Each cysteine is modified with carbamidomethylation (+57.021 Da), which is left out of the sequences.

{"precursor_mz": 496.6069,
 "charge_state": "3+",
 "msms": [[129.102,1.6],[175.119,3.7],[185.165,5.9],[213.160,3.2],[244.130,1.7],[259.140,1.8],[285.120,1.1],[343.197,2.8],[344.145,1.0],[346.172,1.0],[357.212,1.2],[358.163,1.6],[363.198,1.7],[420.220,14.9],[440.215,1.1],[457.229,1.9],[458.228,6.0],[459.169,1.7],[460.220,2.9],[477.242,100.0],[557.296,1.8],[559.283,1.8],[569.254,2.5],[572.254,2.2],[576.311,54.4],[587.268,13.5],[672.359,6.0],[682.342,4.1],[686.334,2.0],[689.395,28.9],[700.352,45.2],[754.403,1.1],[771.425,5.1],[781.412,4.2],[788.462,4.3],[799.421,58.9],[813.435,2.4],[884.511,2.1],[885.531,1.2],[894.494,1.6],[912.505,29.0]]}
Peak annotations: 175.119 y1+, 363.198 y3+, 420.220 y4+, 477.242 y5+, 576.311 y6+, 689.395 y7+, 788.462 y8+, 244.130 b2+, 343.197 b3+, 458.228 b4+, 587.268 b5+, 700.352 b6+, 799.421 b7+, 912.505 b8+, 259.140 y2-NH3+, 346.172 y3-NH3+, 460.220 y5-NH3+, 559.283 y6-NH3+, 440.215 b4-H2O+, 569.254 b5-H2O+, 682.342 b6-H2O+, 781.412 b7-H2O+, 894.494 b8-H2O+, 672.359 a6+, 771.425 a7+, 884.511 a8+, 185.165 int(IV-CO), 213.160 int(IV), 344.145 int(VDE), 358.163 int(DEI), 457.229 int(VDEI), 459.169 int(DVDE)
Potential peptides:
1. KDVDEIVLVGGSTR	99%
Modified residues: none | Chemical formula: C63H110N18O23 | Calculated mass: 1486.7991 Da | Precursor mass error: -0.2 ppm | Explained intensity: 97% | Cleavages seen: 11 of 13 | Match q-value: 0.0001

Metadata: Organisms in this study: Spodoptera frugiperda and Trichoplusia ni. Conditions of this sample: strain: High Five; material: cells; extract: tryptic peptides, high pH reversed-phase prefractionated; method: MaxQuant Andromeda peak list, HCD FTMS. Digestion was done with trypsin. Multiply charged fragments may be listed at their singly charged m/z, since the data were charge-deconvoluted.